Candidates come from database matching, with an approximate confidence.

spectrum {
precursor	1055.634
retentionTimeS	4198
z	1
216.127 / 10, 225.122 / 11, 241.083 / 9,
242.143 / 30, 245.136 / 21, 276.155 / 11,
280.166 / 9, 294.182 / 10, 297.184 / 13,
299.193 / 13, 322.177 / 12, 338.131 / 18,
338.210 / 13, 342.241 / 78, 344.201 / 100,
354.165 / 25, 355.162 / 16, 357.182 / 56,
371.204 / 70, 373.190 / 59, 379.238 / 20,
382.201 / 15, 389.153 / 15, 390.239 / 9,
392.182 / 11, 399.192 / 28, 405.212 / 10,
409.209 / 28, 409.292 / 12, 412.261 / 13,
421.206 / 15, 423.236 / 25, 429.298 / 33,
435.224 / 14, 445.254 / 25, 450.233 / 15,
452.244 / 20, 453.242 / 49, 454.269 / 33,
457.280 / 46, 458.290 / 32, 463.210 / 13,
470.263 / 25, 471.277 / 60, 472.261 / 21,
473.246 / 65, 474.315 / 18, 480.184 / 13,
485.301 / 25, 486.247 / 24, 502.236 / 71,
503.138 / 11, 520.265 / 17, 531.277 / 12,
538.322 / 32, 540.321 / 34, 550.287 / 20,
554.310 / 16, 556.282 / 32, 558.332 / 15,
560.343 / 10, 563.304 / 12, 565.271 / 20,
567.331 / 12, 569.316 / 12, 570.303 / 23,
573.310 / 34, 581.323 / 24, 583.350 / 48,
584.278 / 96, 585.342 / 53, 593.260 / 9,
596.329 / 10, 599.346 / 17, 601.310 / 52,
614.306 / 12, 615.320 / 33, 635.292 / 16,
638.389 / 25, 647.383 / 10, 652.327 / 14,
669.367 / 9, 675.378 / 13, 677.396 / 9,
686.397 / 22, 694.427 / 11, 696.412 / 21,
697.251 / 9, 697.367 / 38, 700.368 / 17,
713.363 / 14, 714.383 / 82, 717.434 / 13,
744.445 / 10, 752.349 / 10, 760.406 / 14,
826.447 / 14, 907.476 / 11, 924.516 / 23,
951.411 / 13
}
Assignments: 342.241 -> y3, 471.277 -> y4, 599.346 -> y5, 344.201 -> b3, 457.280 -> b4, 585.342 -> b5, 714.383 -> b6, 924.516 -> b8, 581.323 -> y5-H2O, 694.427 -> y6-H2O, 826.447 -> y7-NH3, 567.331 -> b5-H2O, 697.367 -> b6-NH3, 907.476 -> b8-NH3, 686.397 -> a6, 355.162 -> internal-QEP, 373.190 -> internal-MLQ, 502.236 -> internal-MLQE
Best candidate: VLMLQEPLL - secure
Chemical formula: C49H86N10O13S
Monoisotopic mass: 1054.6097 Da
Matched intensity: 30%
Bonds covered: 5 of 8
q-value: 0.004
From protein: Dolichyl-diphosphooligosaccharide--protein glycosyltransferase subunit 1 (RPN1, P04843)
Organism: Homo sapiens
Order taken from the database: V1-M3, P7-L8

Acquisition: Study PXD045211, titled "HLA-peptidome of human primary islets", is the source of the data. Sample source (organism): Homo sapiens. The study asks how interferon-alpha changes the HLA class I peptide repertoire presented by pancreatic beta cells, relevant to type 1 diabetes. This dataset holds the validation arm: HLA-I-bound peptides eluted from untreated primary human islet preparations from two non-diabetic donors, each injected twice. Conditions of this sample: material: pancreatic islets; clinical group: non-diabetic donor; treatment: none (untreated); extract: HLA class I-bound peptides (W6/32 immunoprecipitation). These peptides were analyzed without prior protease digestion. Acquisition instrument: timsTOF SCP.